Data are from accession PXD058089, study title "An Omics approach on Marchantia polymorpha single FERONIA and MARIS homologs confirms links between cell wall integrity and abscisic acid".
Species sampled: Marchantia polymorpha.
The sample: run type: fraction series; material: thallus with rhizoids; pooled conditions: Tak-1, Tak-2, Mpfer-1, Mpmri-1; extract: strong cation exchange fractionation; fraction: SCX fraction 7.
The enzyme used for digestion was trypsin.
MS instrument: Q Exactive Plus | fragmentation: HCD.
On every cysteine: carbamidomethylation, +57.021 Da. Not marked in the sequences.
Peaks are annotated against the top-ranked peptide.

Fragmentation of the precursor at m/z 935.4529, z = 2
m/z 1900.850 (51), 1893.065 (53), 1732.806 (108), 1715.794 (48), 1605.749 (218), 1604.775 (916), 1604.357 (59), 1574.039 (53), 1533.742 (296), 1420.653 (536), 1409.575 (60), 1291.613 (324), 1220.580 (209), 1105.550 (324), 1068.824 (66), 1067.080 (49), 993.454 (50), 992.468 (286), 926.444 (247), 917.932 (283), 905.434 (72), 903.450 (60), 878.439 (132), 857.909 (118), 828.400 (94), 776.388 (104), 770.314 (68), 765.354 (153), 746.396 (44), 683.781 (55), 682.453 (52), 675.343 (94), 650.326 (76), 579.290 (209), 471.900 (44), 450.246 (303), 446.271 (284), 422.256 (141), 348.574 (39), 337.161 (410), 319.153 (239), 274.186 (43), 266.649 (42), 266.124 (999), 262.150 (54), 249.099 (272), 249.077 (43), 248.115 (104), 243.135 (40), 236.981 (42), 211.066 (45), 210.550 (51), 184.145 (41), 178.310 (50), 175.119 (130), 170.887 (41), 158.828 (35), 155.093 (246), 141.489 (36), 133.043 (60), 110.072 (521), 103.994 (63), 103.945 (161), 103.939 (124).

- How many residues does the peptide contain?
  It contains 17 residues.

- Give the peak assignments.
  immonium H = 110.072, y1 = 175.119, int(IE) = 243.135, b2-H2O = 248.115, b2-NH3 = 249.099, y2 = 262.150, b2 = 266.124, b3-H2O = 319.153, b3 = 337.161, y4 = 446.271, b4 = 450.246, b5 = 579.290, b6 = 650.326, y6 = 675.343, b7 = 765.354, y7 = 776.388, y16-H2O++ = 857.909, b8 = 878.439, y8 = 905.434, prec-H2O++ = 926.444, y9 = 992.468, y10 = 1105.550, y11 = 1220.580, y12 = 1291.613, y13 = 1420.653, y14 = 1533.742, y15 = 1604.775, y16-NH3 = 1715.794

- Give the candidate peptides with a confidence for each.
  1. HQAIEADLSETNDALSR, probability 0.99